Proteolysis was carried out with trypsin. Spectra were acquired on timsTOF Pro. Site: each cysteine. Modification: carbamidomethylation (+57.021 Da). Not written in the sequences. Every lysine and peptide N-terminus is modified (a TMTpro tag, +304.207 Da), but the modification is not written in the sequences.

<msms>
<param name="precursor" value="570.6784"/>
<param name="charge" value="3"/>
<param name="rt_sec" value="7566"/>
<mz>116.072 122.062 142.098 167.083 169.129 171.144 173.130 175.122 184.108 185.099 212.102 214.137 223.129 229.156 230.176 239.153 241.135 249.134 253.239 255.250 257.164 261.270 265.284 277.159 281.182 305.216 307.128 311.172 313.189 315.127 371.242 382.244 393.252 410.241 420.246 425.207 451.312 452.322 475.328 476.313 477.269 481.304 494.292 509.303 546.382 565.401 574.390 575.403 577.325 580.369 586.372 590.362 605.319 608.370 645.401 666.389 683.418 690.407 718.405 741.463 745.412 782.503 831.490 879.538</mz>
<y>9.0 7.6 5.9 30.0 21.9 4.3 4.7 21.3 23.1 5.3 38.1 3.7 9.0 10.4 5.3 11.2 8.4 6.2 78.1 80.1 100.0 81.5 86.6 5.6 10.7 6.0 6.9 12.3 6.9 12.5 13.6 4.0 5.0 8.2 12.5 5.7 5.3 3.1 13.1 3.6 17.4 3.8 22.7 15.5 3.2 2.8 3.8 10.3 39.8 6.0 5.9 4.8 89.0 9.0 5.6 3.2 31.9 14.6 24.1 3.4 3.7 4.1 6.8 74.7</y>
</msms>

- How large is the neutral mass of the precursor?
  1709.013 Da = 3 × (m/z − 1.00728).

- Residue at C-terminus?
  Arginine, i.e. R.

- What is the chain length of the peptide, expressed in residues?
  A total of 13 residues.

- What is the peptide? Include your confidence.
  DGQILPVPNVVVR (near certain, 99%)

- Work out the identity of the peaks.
  175.122 y1
257.164 y2-NH3
305.216 whole tag
311.172 VPN internal
313.189 NVV internal
410.241 VPNV internal
420.246 b1
477.269 b2
577.325 a3
586.372 y5
605.319 b3
666.389 y6-NH3
683.418 y6
718.405 b4
782.503 y7
831.490 b5
879.538 y8